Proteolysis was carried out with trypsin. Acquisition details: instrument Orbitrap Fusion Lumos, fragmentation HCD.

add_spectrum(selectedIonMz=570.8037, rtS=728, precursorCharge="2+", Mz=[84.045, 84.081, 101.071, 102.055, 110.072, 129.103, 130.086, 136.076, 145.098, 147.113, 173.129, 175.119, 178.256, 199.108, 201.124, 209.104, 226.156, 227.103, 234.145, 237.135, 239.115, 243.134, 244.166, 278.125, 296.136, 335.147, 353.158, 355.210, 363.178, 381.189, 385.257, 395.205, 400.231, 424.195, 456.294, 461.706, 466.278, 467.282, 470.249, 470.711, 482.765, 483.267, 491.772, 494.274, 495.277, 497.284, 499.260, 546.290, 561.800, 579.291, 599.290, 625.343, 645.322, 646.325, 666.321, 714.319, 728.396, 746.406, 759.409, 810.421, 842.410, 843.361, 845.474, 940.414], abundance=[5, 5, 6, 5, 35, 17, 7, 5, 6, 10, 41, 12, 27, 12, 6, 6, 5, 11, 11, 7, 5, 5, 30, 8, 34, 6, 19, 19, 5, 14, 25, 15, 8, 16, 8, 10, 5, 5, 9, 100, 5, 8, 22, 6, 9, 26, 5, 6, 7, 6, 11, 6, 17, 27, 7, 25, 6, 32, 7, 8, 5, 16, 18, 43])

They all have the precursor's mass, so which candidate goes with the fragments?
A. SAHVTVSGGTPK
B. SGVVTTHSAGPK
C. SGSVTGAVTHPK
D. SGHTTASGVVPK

SAHVTVSGGTPK, listed as A. The number of matched b and y ions is 8 for A, 2 for B, 3 for C and 3 for D.

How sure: secure
Identified fragments:
* 84.08 = Imm-K-NH3
* 110.07 = Imm-H
* 129.10 = y1-H2O
* 130.09 = y1-NH3
* 147.11 = y1
* 226.16 = y2-H2O
* 244.17 = y2
* 278.13 = b3-H2O
* 296.14 = b3
* 395.21 = b4
* 482.77 = y10-H2O++
* 491.77 = y10++
* 546.29 = y6
* 561.80 = parent-H2O++
* 728.40 = y8-H2O
* 746.41 = y8
* 845.47 = y9